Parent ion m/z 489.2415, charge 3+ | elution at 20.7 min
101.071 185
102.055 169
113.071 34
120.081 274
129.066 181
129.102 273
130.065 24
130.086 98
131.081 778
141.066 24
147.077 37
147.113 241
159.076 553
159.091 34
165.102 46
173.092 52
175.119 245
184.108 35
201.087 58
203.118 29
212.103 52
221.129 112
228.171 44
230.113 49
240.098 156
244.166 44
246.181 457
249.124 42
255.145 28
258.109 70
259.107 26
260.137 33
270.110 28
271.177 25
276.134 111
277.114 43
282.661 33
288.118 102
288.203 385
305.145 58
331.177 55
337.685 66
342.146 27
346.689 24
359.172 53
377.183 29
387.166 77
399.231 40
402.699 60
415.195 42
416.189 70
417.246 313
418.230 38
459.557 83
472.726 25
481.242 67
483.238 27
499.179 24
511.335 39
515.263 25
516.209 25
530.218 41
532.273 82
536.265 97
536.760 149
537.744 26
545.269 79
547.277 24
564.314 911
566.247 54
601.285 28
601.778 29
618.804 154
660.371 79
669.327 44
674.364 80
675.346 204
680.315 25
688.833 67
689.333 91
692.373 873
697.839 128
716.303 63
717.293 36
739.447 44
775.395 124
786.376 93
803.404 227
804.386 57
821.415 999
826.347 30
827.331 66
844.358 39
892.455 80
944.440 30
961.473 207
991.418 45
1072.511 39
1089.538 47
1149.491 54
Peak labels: 147.113 y1 +K, 246.181 y2 +V, 418.230 y4 +GD, 532.273 y5 +N, 660.371 y6 +K, 775.395 y7 +D, 961.473 y8 +W, 481.242 y8^2, 1089.538 y9 +Q, 545.269 y9^2, 618.804 y10^2 +F, 669.327 y11^2 +T, 697.839 y12^2 +G, 129.066 b2 +AG, 230.113 b3 +T, 377.183 b4 +F, 129.102 y1-H2O, 130.086 y1-NH3, 228.171 y2-H2O, 944.440 y8-NH3, 472.726 y8-NH3^2, 1072.511 y9-NH3, 536.265 y9-H2O^2, 536.760 y9-NH3^2, 688.833 y12-H2O^2, 212.103 b3-H2O, 359.172 b4-H2O, 101.071 a2, 483.238 parent-H2O^3, 415.195 internal DKNG, 120.081 Imm-F, 159.091 Imm-W, 689.333 y12-H2O^2 M+1
Best match: AGTFQWDKNGDVK
Match probability: 0.99
Mods: none
Theoretical neutral mass: 1464.6997 Da
Error: +2.0 ppm
Explained intensity: 30%
Bond coverage: 11 of 12
Observed mass: 1464.703 Da
Order not shown by the fragments: G10-D11

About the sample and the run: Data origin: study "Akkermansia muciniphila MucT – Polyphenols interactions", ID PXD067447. organism=Akkermansia muciniphila ATCC BAA-835. Experimental condition: strain: MucT (ATCC BAA-835); material: cells; medium: basal medium; treatment: vehicle control; time: 12 h. The digesting enzyme was trypsin. For these measurements the instrument was Orbitrap Exploris 480 and fragmentation was done by HCD.